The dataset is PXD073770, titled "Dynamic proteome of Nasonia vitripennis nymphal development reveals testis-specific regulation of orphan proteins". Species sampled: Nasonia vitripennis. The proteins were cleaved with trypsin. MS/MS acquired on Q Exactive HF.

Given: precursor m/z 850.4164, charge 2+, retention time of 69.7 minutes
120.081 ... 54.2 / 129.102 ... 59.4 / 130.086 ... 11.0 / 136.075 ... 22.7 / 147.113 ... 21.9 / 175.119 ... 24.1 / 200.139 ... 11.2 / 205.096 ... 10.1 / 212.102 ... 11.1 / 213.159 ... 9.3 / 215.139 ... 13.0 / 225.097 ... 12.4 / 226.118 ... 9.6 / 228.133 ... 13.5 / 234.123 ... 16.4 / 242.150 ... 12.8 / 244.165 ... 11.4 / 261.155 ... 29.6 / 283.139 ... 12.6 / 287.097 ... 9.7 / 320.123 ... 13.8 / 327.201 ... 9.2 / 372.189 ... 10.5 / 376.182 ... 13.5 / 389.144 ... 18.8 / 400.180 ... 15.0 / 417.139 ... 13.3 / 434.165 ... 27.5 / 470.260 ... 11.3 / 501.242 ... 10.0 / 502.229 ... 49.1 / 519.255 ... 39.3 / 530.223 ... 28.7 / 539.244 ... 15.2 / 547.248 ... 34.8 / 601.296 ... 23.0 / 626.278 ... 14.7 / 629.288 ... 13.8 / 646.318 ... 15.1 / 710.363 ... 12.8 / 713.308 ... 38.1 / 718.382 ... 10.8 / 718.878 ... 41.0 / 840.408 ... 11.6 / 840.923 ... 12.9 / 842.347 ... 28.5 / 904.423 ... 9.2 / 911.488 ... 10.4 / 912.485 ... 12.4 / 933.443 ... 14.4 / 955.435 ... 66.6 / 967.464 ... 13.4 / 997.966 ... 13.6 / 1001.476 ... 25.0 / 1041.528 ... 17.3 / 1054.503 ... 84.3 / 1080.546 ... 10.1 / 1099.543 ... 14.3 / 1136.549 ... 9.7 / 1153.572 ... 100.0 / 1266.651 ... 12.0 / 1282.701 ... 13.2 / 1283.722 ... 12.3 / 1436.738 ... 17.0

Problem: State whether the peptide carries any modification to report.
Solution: No, none.

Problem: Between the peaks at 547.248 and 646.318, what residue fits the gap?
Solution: The residue matching the gap of 99.070 is valine (V), residue mass 99.068.

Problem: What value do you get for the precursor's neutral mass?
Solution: 1698.818 Da, the result of (m/z minus 1.00728) times 2.

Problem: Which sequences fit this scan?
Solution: FGDNIVVLESSYDNK [firm, 99%]

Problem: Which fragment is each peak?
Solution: 120.081 -> immonium F; 129.102 -> y1-H2O; 130.086 -> y1-NH3; 136.075 -> immonium Y; 147.113 -> y1; 200.139 -> internal NI-CO; 205.096 -> b2; 213.159 -> internal IV; 228.133 -> internal NI; 261.155 -> y2; 287.097 -> internal GDN; 320.123 -> b3; 327.201 -> internal NIV; 376.182 -> y3; 400.180 -> internal GDNI; 417.139 -> b4-NH3; 434.165 -> b4; 519.255 -> a5; 530.223 -> b5-NH3; 539.244 -> y4; 547.248 -> b5; 626.278 -> y5; 629.288 -> b6-NH3; 646.318 -> b6; 713.308 -> y6; 842.347 -> y7; 955.435 -> y8; 1054.503 -> y9; 1136.549 -> y10-NH3; 1153.572 -> y10; 1266.651 -> y11

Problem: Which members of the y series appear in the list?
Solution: y1, y2, y3, y4, y5, y6, y7, y8, y9, y10 and y11.

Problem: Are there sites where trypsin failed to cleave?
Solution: No site was missed.

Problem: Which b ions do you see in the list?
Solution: b2, b3, b4, b5 and b6.